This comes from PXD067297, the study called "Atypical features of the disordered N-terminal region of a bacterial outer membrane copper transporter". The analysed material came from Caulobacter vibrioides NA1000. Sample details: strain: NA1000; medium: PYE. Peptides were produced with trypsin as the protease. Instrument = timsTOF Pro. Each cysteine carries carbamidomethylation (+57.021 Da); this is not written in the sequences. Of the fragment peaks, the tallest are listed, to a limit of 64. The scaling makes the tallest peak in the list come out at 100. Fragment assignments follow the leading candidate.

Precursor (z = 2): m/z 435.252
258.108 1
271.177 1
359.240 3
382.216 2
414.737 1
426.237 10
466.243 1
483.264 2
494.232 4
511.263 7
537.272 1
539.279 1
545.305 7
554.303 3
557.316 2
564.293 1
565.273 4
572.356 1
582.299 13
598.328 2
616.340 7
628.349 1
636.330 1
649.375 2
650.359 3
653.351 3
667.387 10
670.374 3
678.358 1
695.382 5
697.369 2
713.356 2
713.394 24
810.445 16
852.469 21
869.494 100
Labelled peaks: 359.240 [y3 +AIR], 545.305 [y5 +GE], 616.340 [y6 +A], 713.394 [y7 +P], 382.216 [b4], 511.263 [b5 +E], 582.299 [b6 +A], 695.382 [b7 +I], 271.177 [y2-NH3], 598.328 [y6-H2O], 494.232 [b5-NH3], 564.293 [b6-H2O], 565.273 [b6-NH3], 678.358 [b7-NH3], 483.264 [a5], 554.303 [a6], 667.387 [a7], 869.494 [precursor], 258.108 [AGE internal], 539.279 [PAGEAI internal]
Proposed peptides:
#1 RPAGEAIR, near certain, 99%
Elemental formula: C36H64N14O11; Calculated mass: 868.4879 Da; Cleavages seen: 7 of 7; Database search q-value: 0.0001